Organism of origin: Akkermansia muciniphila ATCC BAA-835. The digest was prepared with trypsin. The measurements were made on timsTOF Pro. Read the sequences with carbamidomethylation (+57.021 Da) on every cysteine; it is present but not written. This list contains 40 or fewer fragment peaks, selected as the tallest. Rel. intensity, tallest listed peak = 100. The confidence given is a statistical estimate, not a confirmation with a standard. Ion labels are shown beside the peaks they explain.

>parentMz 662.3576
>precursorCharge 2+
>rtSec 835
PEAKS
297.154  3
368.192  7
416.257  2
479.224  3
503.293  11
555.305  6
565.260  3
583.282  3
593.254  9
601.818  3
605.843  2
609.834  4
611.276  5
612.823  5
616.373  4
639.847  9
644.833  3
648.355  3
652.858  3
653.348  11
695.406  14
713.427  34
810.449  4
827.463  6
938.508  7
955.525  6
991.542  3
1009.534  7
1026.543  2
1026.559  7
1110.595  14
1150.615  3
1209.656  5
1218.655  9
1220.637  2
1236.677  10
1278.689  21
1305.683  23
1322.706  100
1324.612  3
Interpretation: unidentified
Observed mass: 1322.701 Da